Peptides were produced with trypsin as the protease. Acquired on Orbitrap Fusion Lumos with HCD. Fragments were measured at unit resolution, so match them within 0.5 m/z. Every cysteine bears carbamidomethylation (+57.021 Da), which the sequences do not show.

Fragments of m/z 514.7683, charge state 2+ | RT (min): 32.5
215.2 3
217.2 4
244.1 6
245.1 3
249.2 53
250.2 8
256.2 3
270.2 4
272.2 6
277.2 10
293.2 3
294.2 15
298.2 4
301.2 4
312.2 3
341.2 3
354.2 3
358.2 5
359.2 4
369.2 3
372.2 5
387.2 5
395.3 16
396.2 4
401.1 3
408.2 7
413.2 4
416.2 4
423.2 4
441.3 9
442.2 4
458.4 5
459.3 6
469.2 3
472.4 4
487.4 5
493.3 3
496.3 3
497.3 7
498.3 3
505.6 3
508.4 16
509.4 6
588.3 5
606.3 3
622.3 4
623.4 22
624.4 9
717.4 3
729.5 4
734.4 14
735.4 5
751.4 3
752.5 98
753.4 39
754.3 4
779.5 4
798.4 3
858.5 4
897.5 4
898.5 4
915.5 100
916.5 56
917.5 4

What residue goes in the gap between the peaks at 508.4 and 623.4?
The observed gap, 115.0, agrees with the residue mass of aspartate (D), 115.0.

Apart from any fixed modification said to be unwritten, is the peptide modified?
No.

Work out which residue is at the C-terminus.
Lysine, K.

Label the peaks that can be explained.
294.2 (y2 +FK); 395.3 (y3 +T); 508.4 (y4 +L); 623.4 (y5 +D); 752.5 (y6 +E); 915.5 (y7 +Y); 277.2 (b2 +IY); 734.4 (y6-H2O); 897.5 (y7-H2O); 717.4 (b6-H2O); 249.2 (a2); 493.3 (a4); 396.2 (y3 isotope); 509.4 (y4 isotope); 624.4 (y5 isotope); 753.4 (y6 isotope); 916.5 (y7 isotope)

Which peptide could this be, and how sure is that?
IYEDLTFK
Est. probability: 99%

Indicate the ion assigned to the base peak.
Identity of m/z 915.5: y7 - the last 7 residues (YEDLTFK), charge 1+.